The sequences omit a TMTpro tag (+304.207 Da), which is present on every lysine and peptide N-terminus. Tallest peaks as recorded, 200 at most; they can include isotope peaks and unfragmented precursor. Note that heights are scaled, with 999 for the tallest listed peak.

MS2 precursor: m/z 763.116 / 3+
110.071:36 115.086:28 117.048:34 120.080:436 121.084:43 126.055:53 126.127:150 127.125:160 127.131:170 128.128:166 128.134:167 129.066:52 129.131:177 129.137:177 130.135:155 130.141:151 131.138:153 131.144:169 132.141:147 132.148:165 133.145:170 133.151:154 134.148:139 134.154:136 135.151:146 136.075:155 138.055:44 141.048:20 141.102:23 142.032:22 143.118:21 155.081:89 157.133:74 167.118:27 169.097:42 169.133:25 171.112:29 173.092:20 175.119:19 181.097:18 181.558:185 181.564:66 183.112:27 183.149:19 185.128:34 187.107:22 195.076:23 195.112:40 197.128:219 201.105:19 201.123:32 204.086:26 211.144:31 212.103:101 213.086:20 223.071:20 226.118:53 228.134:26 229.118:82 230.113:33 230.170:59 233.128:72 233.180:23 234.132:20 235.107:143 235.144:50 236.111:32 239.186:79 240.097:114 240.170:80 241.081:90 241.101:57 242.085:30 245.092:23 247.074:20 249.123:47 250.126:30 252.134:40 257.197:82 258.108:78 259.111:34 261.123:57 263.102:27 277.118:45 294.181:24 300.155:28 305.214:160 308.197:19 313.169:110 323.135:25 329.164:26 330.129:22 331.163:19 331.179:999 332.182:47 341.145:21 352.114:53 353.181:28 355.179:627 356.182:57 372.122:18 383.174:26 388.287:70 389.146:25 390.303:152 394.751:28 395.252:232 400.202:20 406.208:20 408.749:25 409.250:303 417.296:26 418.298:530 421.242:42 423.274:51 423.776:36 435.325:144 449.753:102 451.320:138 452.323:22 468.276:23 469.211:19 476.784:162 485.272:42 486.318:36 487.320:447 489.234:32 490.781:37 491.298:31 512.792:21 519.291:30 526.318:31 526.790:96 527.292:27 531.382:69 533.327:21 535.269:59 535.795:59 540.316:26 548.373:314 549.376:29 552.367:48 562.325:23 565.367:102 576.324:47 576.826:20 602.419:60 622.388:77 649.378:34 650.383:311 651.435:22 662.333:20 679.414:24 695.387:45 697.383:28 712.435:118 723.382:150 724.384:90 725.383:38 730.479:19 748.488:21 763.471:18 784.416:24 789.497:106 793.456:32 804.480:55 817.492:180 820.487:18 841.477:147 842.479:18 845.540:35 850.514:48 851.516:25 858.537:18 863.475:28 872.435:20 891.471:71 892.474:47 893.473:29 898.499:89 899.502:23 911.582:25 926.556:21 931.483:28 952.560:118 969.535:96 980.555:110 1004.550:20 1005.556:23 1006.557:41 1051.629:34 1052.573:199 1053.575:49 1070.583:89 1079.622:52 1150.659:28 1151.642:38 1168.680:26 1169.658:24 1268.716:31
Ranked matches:
1) LFFEGATVVILNMPK 0.99
From protein: Protein AAR2 homolog (AAR2, Q9Y312)
Protein's organism: Homo sapiens
Assigned peaks:
120.080: immonium F
121.084: immonium F 13C
126.127: tag reporter
127.125: tag reporter
127.131: tag reporter
128.128: tag reporter
128.134: tag reporter
129.131: tag reporter
129.137: tag reporter
130.135: tag reporter
130.141: tag reporter
131.138: tag reporter
131.144: tag reporter
132.141: tag reporter
132.148: tag reporter
133.145: tag reporter
133.151: tag reporter
134.148: tag reporter
134.154: tag reporter
135.151: tag reporter
212.103: int GAT-H2O
230.113: int GAT
240.097: int EGA-H2O
258.108: int EGA
259.111: int EGA 13C
305.214: cleaved tag
390.303: a1
418.298: b1
451.320: y1
452.323: y1 13C
548.373: y2
549.376: y2 13C
565.367: b2
679.414: y3
712.435: b3
793.456: y4
841.477: b4
842.479: b4 13C
898.499: b5
899.502: b5 13C
969.535: b6
1052.573: b7-H2O
1053.575: b7-H2O 13C
1070.583: b7
1151.642: b8-H2O
1169.658: b8
1268.716: b9

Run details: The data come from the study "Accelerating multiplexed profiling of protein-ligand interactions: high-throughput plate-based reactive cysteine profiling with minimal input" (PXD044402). Material from Homo sapiens was analysed. Digestion protease: trypsin. Mass spectrometer: Orbitrap Eclipse. Fragmentation method: HCD.